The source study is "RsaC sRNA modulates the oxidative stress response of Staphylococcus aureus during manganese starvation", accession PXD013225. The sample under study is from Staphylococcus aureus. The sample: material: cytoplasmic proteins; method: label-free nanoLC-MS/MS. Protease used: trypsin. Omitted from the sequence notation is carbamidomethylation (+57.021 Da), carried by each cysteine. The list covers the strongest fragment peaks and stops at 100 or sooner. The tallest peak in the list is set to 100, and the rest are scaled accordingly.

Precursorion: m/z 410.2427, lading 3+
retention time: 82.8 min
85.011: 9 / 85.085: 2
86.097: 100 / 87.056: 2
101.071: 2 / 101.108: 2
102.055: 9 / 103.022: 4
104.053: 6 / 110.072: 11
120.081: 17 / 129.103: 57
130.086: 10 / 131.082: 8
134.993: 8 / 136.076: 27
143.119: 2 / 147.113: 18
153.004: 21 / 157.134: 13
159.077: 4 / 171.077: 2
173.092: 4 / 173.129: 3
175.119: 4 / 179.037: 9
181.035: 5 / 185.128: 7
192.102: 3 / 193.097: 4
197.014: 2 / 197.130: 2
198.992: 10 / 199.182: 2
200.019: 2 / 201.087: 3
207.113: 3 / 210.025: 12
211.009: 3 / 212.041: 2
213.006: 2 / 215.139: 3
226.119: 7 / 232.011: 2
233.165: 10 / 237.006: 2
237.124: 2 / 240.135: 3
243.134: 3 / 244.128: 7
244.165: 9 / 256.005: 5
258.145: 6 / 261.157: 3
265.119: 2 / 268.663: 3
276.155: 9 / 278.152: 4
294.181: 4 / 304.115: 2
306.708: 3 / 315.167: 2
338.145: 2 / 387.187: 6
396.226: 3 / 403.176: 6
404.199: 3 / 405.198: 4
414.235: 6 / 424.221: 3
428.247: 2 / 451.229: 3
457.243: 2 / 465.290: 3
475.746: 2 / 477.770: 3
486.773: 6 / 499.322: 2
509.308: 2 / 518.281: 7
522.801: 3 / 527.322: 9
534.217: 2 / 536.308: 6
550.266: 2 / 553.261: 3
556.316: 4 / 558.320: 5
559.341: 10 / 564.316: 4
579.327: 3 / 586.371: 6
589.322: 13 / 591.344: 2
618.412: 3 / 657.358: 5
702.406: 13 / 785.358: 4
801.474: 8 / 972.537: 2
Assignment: LADKVIALEEK
Match probability: 99%
Modified residues: none | Formula: C55H97N13O18 | Error: -1.0 ppm | Explained intensity: 47% | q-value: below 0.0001 | Taxon: Staphylococcus aureus | Measured neutral mass: 1227.706 Da
Assigned peaks: 86.097 [imm(L/I)] | 129.103 [y1-H2O] | 147.113 [y1] | 157.134 [a2] | 702.406 [y6] | 589.322 [y5] | 130.086 [y1-NH3] | 527.322 [b5] | 102.055 [imm(E)] | 276.155 [y2] | 801.474 [y7] | 185.128 [b2] | 518.281 [y4] | 387.187 [y3-H2O] | 258.145 [y2-H2O] | 414.235 [internal-ADKV] | 558.320 [y10++] | 405.198 [y3] | 522.801 [y9++] | 465.290 [y8++] | 499.322 [a5] | 315.167 [internal-ADK] | 428.247 [b4] | 509.308 [b5-H2O] | 101.108 [imm(K)]